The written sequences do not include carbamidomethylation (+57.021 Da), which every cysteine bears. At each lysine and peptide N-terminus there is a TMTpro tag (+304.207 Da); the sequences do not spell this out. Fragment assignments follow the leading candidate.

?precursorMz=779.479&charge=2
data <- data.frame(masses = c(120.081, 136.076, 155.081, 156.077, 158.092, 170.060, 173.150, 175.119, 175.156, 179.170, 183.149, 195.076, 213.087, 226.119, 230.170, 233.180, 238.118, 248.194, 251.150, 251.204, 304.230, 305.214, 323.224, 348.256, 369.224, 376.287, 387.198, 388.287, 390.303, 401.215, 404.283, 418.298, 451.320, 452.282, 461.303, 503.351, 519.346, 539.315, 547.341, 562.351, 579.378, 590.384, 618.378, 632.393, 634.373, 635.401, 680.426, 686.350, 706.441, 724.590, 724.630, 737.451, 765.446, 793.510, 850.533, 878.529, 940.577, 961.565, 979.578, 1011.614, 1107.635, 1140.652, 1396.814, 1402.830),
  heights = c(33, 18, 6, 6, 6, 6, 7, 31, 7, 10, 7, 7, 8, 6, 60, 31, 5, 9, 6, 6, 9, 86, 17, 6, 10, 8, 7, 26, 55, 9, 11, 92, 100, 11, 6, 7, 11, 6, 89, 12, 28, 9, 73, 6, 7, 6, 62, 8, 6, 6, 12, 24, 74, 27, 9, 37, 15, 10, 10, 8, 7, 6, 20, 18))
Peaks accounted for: Imm-F (120.081), whole tag (305.214), a1 (390.303), b1 (418.298), y1 (451.320), a2 (519.346), b2 (547.341), y2-NH3 (562.351), y2 (579.378), a3 (590.384), b3 (618.378), y3 (680.426), a4 (737.451), b4 (765.446), y4 (793.510), a5 (850.533), b5 (878.529), y5 (940.577), b6-H2O (961.565), b6 (979.578), y6 (1011.614), b7 (1107.635), y7 (1140.652)
Potential peptides:
1. LEAFLTQK (confidence 99%)
Mods: only the fixed ones | Intensity explained: 65% | Backbone bonds with an ion: 7 of 7 | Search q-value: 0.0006 | Residues the ladder does not order: none

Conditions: Sample origin: Rattus norvegicus. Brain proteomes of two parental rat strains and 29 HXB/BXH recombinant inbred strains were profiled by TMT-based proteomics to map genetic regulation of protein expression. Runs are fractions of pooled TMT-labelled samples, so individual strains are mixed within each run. Sample details: material: whole brain. The protease used was trypsin. The spectra come from Orbitrap Fusion, and fragmentation was by HCD.